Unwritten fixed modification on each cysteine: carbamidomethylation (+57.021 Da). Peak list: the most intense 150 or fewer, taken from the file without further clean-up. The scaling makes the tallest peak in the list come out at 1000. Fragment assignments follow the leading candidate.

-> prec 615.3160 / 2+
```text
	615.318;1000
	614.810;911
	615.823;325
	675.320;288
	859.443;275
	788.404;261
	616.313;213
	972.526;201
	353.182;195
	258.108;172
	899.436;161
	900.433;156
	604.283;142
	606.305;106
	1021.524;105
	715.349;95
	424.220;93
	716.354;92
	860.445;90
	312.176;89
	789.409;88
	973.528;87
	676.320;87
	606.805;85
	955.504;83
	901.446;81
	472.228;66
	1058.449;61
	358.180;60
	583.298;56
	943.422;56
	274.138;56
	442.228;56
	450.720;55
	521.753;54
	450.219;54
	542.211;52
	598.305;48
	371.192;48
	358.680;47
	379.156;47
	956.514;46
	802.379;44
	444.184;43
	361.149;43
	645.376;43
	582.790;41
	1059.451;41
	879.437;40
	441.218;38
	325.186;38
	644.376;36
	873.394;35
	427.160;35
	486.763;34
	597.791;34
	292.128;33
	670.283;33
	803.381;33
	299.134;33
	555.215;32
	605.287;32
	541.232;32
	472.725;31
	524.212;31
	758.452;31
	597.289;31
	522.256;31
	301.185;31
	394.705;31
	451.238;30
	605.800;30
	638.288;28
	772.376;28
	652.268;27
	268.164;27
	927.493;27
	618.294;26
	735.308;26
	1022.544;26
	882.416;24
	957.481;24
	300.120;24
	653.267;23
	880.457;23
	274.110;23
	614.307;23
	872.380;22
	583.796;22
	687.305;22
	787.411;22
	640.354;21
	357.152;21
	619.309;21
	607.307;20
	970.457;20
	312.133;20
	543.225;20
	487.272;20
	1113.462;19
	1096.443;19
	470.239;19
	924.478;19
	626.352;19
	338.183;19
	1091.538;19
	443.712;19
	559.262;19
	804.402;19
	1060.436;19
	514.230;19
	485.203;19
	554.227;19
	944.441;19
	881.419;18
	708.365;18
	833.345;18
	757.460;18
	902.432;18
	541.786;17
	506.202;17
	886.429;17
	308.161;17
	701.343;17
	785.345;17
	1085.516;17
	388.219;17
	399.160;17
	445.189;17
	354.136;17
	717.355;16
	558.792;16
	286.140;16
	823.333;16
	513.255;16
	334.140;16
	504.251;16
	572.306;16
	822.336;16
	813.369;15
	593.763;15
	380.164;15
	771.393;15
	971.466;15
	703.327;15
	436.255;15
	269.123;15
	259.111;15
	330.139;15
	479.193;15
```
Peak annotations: 312.18 y2 +HR, 441.22 y3 +E, 604.28 y4 +Y, 675.32 y5 +A, 788.40 y6 +L, 394.71 y6++, 859.44 y7 +A, 972.53 y8 +L, 486.76 y8++, 258.11 b2 +EQ, 371.19 b3 +L, 442.23 b4 +A, 626.35 b6 +LA, 955.50 y8-NH3, 541.79 y9-H2O++, 353.18 b3-H2O, 424.22 b4-H2O, 771.39 b7-H2O, 772.38 b7-NH3, 606.31 p-H2O++, 615.32 p++, 259.11 b2 iso1, 605.29 y4 iso1, 606.81 p-H2O++ iso1, 607.31 p-H2O++ iso2, 615.82 p++ iso1, 676.32 y5 iso1, 789.41 y6 iso1, 860.45 y7 iso1, 956.51 y8-NH3 iso1, 973.53 y8 iso1
Possible identities: {"EQLALAYEHR": 0.99}
PTMs: none
Theoretical neutral mass: 1228.6200 Da
Mass error: -2.1 ppm
Cleavages seen: 7 of 9
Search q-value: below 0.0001
Protein match: Teichoic acid biosynthesis protein (MXAN_1404, Q1DCG2)
Order not shown by the fragments: E1-Q2, H9-R10

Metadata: Source species: Myxococcus xanthus DK 1622. Recorded for this sample: strain: DK1622 background; material: cells. The digest was prepared with trypsin. Instrument = Orbitrap Exploris 480; fragmentation = HCD.